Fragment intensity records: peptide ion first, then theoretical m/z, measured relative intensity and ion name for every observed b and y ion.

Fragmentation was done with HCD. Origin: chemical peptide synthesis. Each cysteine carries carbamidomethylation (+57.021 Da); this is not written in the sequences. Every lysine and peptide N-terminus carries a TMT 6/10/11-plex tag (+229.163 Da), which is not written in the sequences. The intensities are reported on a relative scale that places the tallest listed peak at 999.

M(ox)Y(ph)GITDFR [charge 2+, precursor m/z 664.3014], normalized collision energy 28
1006.415 [320] = b6
891.388 [10] = b5
790.341 [20] = b4
538.262 [10] = y4
437.214 [10] = y3
377.206 [10] = b1
322.187 [999] = y2
175.119 [50] = y1

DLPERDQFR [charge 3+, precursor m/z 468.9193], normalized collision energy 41
684.377 [130] = b4
615.819 [50] = b8^2
565.273 [230] = y4
555.334 [40] = b3
542.285 [100] = b7^2
530.780 [539] = y8^2
478.256 [290] = b6^2
474.238 [190] = y7^2
458.281 [879] = b2
450.246 [430] = y3
420.742 [50] = b5^2
361.191 [150] = y5^2
345.197 [999] = b1
322.187 [100] = y2
175.119 [549] = y1

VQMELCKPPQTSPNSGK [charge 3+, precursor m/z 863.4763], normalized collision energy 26
1347.753 [91] = b7
1241.669 [242] = y10
1144.616 [91] = y9
1130.595 [121] = y16^2
1066.566 [61] = y15^2
1001.046 [61] = y14^2
990.495 [61] = b6
936.524 [91] = y13^2
929.502 [212] = b12^2
919.505 [121] = y7
885.986 [121] = b11^2
879.982 [91] = y12^2
835.462 [242] = b10^2
830.464 [61] = b5
818.457 [182] = y6
799.967 [91] = y11^2
731.425 [363] = y5
722.906 [151] = b8^2
717.380 [121] = b4
674.380 [999] = b7^2
621.338 [575] = y10^2
588.338 [61] = b3
520.329 [61] = y3
457.297 [121] = b2
433.297 [61] = y2
376.276 [61] = y1
366.216 [30] = y5^2
329.239 [272] = b1

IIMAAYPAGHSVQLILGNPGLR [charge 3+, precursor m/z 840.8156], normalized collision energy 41
1628.923 [40] = y16
1460.833 [30] = y14
1266.753 [210] = y12
1179.721 [120] = y11
1117.628 [140] = b9
1080.652 [220] = y10
989.569 [30] = b7
952.594 [220] = y9
892.516 [589] = b6
839.510 [220] = y8
784.926 [80] = b13^2
729.453 [999] = b5
726.426 [220] = y7
720.897 [30] = b12^2
671.363 [130] = b11^2
658.416 [649] = b4
627.847 [80] = b10^2
613.342 [200] = y6
587.379 [360] = b3
556.320 [20] = y5
456.338 [350] = b2
442.277 [210] = y4
343.254 [360] = b1
175.119 [250] = y1

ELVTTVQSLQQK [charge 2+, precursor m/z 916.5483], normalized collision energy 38
1473.884 [60] = y11
1360.800 [90] = y10
1328.762 [30] = b10
1261.731 [160] = y9
1160.684 [80] = y8
1087.620 [70] = b8
1059.636 [80] = y7
1000.588 [130] = b7
960.568 [230] = y6
832.509 [170] = y5
773.461 [160] = b5
745.477 [120] = y4
737.446 [20] = y11^2
672.413 [180] = b4
632.393 [190] = y3
571.365 [380] = b3
504.334 [210] = y2
472.297 [519] = b2
376.276 [639] = y1
359.213 [999] = b1

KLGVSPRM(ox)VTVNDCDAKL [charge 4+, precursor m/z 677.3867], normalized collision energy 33
1163.593 [50] = y8
1064.524 [112] = y7
950.481 [125] = y6
936.542 [112] = b13^2
879.029 [62] = b12^2
835.455 [512] = y5
822.008 [87] = b11^2
772.473 [62] = b10^2
716.383 [375] = b15^3
678.041 [624] = b14^3
675.424 [724] = y4
624.697 [537] = b13^3
598.898 [37] = b7^2
586.355 [175] = b12^3
560.397 [999] = y3
548.341 [100] = b11^3
532.766 [50] = y7^2
515.318 [125] = b10^3
489.360 [712] = y2
472.321 [150] = b5^2
428.805 [100] = b4^2
418.231 [50] = y5^2
399.601 [100] = b7^3
379.270 [112] = b3^2
350.760 [125] = b2^2
294.218 [175] = b1^2
132.102 [100] = y1

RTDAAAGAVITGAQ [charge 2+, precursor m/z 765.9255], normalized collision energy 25
1384.775 [120] = b13
1313.737 [60] = b12
1256.716 [110] = b11
1155.668 [260] = b10
1042.584 [230] = b9
943.516 [80] = b8
929.505 [30] = y11
872.479 [10] = b7
815.457 [60] = b6
787.431 [20] = y9
744.420 [80] = b5
716.394 [10] = y8
692.891 [999] = b13^2
673.383 [30] = b4
657.372 [470] = b12^2
628.862 [450] = b11^2
602.346 [170] = b3
588.335 [30] = y6
578.338 [589] = b10^2
521.796 [420] = b9^2
489.267 [130] = y5
472.262 [100] = b8^2
386.271 [20] = b1
376.183 [300] = y4
275.135 [100] = y3
218.114 [150] = y2
147.076 [360] = y1

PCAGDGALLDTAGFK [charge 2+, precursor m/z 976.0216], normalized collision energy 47
1199.593 [120] = b10
1084.566 [40] = b9
980.561 [30] = y7
971.482 [150] = b8
867.477 [40] = y6
858.398 [689] = b7
787.361 [589] = b6
752.450 [210] = y5
730.339 [989] = b5
651.403 [150] = y4
615.312 [230] = b4
580.366 [430] = y3
558.291 [350] = b3
523.344 [300] = y2
487.254 [999] = b2
376.276 [959] = y1
327.223 [80] = b1

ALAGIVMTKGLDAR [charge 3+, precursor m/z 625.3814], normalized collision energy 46
1460.846 [10] = y12
1389.809 [20] = y11
1219.703 [30] = y9
1120.635 [20] = y8
989.594 [20] = y7
986.591 [10] = b8
888.546 [10] = y6
885.543 [30] = b7
814.994 [20] = b12^2
787.469 [10] = y13^2
754.502 [100] = b6
730.926 [10] = y12^2
700.939 [10] = b10^2
695.408 [10] = y11^2
672.428 [10] = b9^2
655.434 [220] = b5
542.350 [440] = b4
531.289 [40] = y5
485.328 [150] = b3
414.291 [210] = b2
361.183 [20] = y3
301.207 [340] = b1
246.156 [999] = y2
175.119 [270] = y1

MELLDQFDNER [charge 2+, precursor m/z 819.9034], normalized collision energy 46
1036.469 [20] = y8
959.507 [50] = b6
923.385 [30] = y7
831.448 [370] = b5
808.358 [180] = y6
716.421 [140] = b4
680.300 [40] = y5
603.337 [549] = b3
533.231 [50] = y4
490.253 [999] = b2
418.204 [599] = y3
361.211 [430] = b1
304.162 [100] = y2
175.119 [859] = y1

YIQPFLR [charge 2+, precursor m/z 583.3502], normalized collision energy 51
773.467 [10] = y6
660.383 [10] = y5
634.376 [370] = b3
532.324 [140] = y4
506.318 [679] = b2
435.271 [20] = y3
393.234 [999] = b1
288.203 [80] = y2
175.119 [739] = y1